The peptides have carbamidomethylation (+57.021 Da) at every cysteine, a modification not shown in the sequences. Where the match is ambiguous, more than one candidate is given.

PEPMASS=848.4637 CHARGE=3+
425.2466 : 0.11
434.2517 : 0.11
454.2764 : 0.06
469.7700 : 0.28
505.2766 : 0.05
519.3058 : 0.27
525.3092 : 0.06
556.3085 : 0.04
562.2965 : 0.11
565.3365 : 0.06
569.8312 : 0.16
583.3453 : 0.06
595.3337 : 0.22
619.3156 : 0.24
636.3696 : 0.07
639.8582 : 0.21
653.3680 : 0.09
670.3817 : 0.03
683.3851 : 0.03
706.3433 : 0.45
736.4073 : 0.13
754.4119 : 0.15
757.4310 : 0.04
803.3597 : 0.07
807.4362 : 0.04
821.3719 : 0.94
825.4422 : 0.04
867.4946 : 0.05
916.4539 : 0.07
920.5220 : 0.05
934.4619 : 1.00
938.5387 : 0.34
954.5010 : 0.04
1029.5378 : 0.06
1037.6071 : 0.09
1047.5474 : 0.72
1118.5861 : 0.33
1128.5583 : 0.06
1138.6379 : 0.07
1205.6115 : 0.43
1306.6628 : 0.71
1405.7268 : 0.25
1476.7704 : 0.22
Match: SIPTAIAAGATLAVTSALIDSGGQTTR
Estimated probability: 0.99
Modifications: none
Chemical formula: C108H187N31O39
Mass error: +3.5 ppm
Share of listed intensity explained: 69%
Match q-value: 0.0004
Protein match: Outer envelope pore protein 16-3, chloroplastic/mitochondrial (OEP163, O48528)
Residues: 113-139
Protein's organism: Arabidopsis thaliana
Precursor neutral mass: 2542.369 Da
Residues whose order the peaks leave open: S1-I6, A7-L12, Q24-R27
Fragment ions: 505.2766 [y_4]; 562.2965 [y_5]; 565.3365 [b_6-H2O]; 583.3453 [b_6]; 619.3156 [y_6]; 636.3696 [b_7-H2O]; 706.3433 [y_7]; 803.3597 [y_8-H2O]; 821.3719 [y_8]; 916.4539 [y_9-H2O]; 934.4619 [y_9]; 1029.5378 [y_10-H2O]; 1047.5474 [y_10]; 1118.5861 [y_11]; 1138.6379 [b_13]; 1205.6115 [y_12]; 1306.6628 [y_13]; 1405.7268 [y_14]; 1476.7704 [y_15]

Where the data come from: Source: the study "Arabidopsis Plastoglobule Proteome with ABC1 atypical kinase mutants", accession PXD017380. Species of origin: Arabidopsis thaliana. Experimental condition: strain: Col-0; time: 2.5 weeks growth; medium: soil, 16 hour photoperiod. The digesting enzyme was trypsin. Spectra were acquired on Q Exactive.